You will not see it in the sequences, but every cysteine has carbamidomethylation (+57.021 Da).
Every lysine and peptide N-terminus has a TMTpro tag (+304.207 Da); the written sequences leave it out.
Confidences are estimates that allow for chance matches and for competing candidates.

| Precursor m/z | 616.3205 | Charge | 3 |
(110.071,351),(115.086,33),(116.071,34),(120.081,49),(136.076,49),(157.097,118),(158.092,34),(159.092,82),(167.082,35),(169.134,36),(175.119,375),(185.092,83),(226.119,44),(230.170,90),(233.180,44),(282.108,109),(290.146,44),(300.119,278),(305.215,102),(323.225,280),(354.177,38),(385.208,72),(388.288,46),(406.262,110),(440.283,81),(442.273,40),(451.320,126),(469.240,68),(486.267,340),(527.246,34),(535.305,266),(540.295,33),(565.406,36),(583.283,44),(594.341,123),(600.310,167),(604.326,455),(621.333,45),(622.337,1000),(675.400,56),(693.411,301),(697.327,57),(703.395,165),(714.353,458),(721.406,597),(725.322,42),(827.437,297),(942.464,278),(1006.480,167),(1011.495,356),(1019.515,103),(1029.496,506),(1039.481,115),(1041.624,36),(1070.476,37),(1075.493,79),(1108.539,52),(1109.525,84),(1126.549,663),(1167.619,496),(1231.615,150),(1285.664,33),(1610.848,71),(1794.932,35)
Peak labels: 622.337 b3; 1126.549 y10; 721.406 b4; 1029.496 y9; 714.353 y6; 604.326 b3-H2O; 175.119 y1; 486.267 y4; 693.411 a4; 827.437 y7; 300.119 int(PSD); 942.464 y8; 535.305 b2; 600.310 y5; 703.395 b4-H2O; 594.341 a3; 157.097 int(PS-CO); 406.262 b1; 282.108 int(PSD-H2O); 305.215 cleaved tag; 1109.525 y10-NH3; 185.092 int(PS); 469.240 y4-NH3; 697.327 y6-NH3; 1108.539 y10-H2O; 583.283 y5-NH3; 290.146 y2; 167.082 int(PS-H2O); 527.246 int(PSDIN); 158.092 y1-NH3
Proposed sequence: TESVPSDINNPVDR
Probability: 0.99
Could also be: none in contention
Calculated mass: 1845.9393 Da
Error: +0.2 ppm
Bonds covered: 12 of 13
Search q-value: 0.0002
Source protein: Kinase suppressor of ras 1 (Ksr1, A0A8I6AAT0)
Position in protein: 392-405
Taxon: Rattus norvegicus
Precursor neutral mass: 1845.940 Da
Residues the ladder does not order: P11-V12

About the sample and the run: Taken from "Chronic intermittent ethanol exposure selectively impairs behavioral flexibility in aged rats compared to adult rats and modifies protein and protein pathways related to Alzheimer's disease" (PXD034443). Species sampled: Rattus norvegicus. Experimental condition: material: hippocampus; time: young adult (8 weeks old at start); tmt mix: ethanol gavage and water gavage rats; fraction: 9. The digest was prepared with trypsin. Instrument used: Q Exactive HF.